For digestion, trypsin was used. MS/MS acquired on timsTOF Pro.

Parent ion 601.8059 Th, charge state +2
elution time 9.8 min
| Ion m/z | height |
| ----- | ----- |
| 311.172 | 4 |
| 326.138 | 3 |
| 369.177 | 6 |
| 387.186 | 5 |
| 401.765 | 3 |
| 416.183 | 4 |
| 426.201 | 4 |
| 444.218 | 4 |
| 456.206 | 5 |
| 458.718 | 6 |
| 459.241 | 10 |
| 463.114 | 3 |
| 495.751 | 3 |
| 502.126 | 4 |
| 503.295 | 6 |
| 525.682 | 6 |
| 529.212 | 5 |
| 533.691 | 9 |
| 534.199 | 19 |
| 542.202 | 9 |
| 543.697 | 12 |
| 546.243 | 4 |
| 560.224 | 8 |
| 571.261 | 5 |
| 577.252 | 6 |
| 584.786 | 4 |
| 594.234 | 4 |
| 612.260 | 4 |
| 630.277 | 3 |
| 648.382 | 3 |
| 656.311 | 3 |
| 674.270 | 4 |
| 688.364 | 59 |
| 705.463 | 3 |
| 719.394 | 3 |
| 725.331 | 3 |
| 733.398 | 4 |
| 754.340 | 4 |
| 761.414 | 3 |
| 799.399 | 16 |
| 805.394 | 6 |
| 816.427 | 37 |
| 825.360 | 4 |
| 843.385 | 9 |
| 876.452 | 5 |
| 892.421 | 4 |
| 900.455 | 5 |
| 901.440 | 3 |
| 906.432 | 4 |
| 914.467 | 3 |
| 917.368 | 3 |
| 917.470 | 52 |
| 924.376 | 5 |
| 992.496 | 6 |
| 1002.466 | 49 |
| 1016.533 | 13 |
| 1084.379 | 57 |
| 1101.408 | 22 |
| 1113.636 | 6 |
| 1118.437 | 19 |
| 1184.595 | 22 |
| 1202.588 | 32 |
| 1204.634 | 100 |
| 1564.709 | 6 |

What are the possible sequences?
1) ADVTQDAAAVNK (firm, 99%)

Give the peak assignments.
[(369.177, "b(4)-H2O+"), (387.186, "b(4)+"), (459.241, "y(9)++"), (612.260, "b(6)-H2O+"), (630.277, "b(6)+"), (688.364, "y(7)+"), (754.340, "b(8)-H2O+"), (799.399, "y(8)-NH3+"), (816.427, "y(8)+"), (825.360, "b(9)-H2O+"), (843.385, "b(9)+"), (900.455, "y(9)-NH3+"), (917.470, "y(9)+"), (1016.533, "y(10)+")]

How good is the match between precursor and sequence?
The calculated m/z comes out at 601.8042, for an error of +2.8 ppm.

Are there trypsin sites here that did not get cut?
No missed sites.

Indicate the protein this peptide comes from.
Protein disulfide-isomerase (L914_20167, W2MA48), residues 195 to 206 (not unique: other genes encoding it, 2).